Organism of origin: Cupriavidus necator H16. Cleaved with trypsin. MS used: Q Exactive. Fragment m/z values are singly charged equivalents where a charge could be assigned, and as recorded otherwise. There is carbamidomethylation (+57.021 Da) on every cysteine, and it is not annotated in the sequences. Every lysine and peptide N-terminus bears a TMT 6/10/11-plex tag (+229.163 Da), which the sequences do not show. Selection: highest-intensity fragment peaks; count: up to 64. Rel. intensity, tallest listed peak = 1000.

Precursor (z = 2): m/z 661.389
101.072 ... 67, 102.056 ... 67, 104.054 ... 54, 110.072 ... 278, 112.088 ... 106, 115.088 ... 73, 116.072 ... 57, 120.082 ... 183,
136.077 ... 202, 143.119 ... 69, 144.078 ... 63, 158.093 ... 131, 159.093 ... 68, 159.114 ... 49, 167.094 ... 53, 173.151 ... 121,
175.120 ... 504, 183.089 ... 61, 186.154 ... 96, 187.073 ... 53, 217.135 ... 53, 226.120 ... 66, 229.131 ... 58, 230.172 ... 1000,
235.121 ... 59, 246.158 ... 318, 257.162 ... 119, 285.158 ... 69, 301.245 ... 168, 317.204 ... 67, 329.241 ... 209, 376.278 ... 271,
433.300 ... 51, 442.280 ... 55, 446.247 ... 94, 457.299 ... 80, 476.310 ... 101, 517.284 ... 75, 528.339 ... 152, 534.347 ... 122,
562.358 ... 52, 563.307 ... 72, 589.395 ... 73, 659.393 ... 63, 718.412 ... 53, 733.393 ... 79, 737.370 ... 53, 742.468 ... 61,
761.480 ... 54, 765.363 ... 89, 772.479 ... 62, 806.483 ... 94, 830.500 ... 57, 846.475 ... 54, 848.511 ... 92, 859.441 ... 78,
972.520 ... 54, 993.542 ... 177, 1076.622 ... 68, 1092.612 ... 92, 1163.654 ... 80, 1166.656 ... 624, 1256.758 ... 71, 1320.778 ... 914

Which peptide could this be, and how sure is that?
VFLTASVEAR
Match probability: 0.99

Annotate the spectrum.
{"175.120": "y1 +R", "246.158": "y2 +A", "733.393": "y7", "846.475": "y8 +L", "993.542": "y9 +F", "329.241": "b1 +V", "476.310": "b2 +F", "589.395": "b3 +L", "761.480": "b5 +TA", "848.511": "b6 +S", "1076.622": "b8 +VE", "158.093": "y1-17", "229.131": "y2-17", "830.500": "b6-18", "301.245": "a1", "102.056": "imm(E)", "112.088": "imm(R-17)", "120.082": "imm(F)", "230.172": "whole tag"}